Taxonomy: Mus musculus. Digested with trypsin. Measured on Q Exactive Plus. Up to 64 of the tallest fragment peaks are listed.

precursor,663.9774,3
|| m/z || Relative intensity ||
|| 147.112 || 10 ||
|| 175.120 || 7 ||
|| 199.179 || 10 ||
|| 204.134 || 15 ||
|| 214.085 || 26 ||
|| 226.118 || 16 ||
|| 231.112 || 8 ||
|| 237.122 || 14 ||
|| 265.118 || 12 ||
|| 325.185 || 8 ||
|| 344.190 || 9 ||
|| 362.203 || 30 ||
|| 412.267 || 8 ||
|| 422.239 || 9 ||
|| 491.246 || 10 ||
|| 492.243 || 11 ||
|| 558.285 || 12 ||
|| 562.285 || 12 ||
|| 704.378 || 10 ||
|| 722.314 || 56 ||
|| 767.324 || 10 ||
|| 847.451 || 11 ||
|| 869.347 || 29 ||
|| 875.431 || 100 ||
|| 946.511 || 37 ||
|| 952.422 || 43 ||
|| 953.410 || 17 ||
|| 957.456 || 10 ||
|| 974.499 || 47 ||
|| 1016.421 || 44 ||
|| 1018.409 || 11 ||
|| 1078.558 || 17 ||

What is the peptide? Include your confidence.
GRVVYENGVFM(ox)C(cam)AEGTGK 99%

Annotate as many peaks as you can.
b8 (875.431), y7 (722.314), b9 (974.499), y9 (1016.421), y9-CH4SO (952.422), a9 (946.511), y4 (362.203), y8 (869.347), y2 (204.134), y5-H2O++ (237.122), y6 (562.285), b6 (704.378), y1 (147.112), y5 (491.246), y4-H2O (344.190), b4 (412.267)

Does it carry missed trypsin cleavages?
The enzyme failed to cut after R2, giving a count of 1.

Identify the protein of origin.
Dihydropyrimidinase-related protein 5 (Dpysl5, Q9EQF6), residues 443 to 460.

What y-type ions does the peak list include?
y1, y2, y4, y5, y6, y7, y8 and y9.